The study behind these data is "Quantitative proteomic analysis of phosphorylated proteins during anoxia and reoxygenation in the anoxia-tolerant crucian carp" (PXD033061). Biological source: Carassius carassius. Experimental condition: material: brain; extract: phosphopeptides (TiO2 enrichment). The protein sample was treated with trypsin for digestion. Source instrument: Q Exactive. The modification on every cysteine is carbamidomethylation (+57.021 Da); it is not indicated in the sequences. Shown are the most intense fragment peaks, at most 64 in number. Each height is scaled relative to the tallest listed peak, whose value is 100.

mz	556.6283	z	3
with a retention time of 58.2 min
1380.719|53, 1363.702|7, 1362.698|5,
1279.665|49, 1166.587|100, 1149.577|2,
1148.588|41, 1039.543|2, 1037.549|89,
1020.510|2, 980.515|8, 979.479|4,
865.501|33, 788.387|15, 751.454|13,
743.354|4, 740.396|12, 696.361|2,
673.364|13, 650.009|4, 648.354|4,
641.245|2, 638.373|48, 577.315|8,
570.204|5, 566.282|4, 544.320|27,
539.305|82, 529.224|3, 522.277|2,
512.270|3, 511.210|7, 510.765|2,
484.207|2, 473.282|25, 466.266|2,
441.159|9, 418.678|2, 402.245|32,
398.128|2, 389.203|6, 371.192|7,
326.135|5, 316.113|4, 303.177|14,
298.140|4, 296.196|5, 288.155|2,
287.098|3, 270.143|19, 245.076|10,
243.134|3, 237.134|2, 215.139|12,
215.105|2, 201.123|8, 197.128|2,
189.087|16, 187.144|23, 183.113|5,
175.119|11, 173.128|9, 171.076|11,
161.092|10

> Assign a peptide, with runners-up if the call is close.
STVTLEGDNLVHVQR
Estimated probability: 99%

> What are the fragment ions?
* 1166.59 = y10
* 1037.55 = y9
* 539.31 = y4
* 1380.72 = y12
* 1279.67 = y11
* 638.37 = y5
* 1148.59 = y10-H2O
* 865.50 = y7
* 402.25 = y3
* 187.14 = TL-CO internal
* 270.14 = b3-H2O
* 189.09 = b2
* 303.18 = y2
* 751.45 = y6
* 740.40 = y13^2
* 215.14 = TL internal
* 171.08 = b2-H2O
* 175.12 = y1
* 161.09 = a2
* 173.13 = TV-CO internal
* 201.12 = TV internal
* 371.19 = b4-H2O
* 1363.70 = y12-NH3
* 389.20 = b4
* 1362.70 = y12-H2O
* 183.11 = TV-H2O internal
* 243.13 = LE internal
* 287.10 = GDN internal
* 237.13 = VH internal
* 510.77 = y9-NH3^2
* 522.28 = y4-NH3
* 1020.51 = y9-NH3
* 288.16 = b3
* 197.13 = TL-H2O internal

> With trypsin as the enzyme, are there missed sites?
There are none.

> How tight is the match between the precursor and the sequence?
Error in ppm: -0.5 (calculated m/z 556.6286).